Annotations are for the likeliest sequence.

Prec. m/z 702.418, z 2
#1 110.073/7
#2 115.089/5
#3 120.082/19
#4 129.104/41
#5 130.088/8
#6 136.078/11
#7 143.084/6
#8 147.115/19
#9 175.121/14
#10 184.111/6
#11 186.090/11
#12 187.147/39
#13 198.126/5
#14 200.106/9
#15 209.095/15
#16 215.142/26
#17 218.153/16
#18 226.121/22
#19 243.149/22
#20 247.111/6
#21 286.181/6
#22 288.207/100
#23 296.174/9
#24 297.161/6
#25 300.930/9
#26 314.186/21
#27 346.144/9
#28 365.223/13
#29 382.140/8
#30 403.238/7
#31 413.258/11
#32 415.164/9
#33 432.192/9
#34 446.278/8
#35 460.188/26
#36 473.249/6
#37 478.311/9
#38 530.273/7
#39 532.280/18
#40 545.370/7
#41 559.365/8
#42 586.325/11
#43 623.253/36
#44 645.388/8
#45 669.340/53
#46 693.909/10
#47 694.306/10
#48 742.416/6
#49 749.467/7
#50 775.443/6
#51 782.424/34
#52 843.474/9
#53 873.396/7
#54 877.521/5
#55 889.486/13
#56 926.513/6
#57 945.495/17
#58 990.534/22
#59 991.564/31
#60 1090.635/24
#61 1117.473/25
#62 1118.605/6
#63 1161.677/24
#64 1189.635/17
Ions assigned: 147.115 = y1+ +K | 218.153 = y2+ +A | 365.223 = y3+ +F | 478.311 = y4+ +L | 749.467 = y7+ +ATV | 877.521 = y8+ +Q | 991.564 = y9+ +N | 1090.635 = y10+ +V | 1161.677 = y11+ +A | 645.388 = y12++ +K | 243.149 = b2+ +NK | 314.186 = b3+ +A | 413.258 = b4+ +V | 926.513 = b9+ | 129.104 = y1-H2O+ | 130.088 = y1-NH3+ | 226.121 = b2-NH3+ | 296.174 = b3-H2O+ | 297.161 = b3-NH3+ | 693.909 = prec-NH3++ | 120.082 = immonium F
Peptide: NKAVNQATVLFAK (prob. 0.90)
PTMs: none | Theoretical neutral mass: 1402.7932 Da | Matched intensity: 33% | Protein's organism: Carnobacterium maltaromaticum | Measured neutral mass: 1402.821 Da | Order not shown by the fragments: A7-V9
Likely co-fragmented peptide: TLAQTNTDIALSR, charge 2, m/z 702.39; its peaks: 175.121 = y1+ | 215.142 = b2+ | 286.181 = b3+ | 446.278 = y4+ | 559.365 = y5+ | 775.443 = y7+ | 889.486 = y8+ | 990.534 = y9+ | 1189.635 = y11+

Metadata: Conditions of this sample: material: bacterial cells; medium: meat simulation medium; time: exponential growth phase. Protein cleavage by trypsin. Run on Q Exactive HF-X, fragmented with HCD.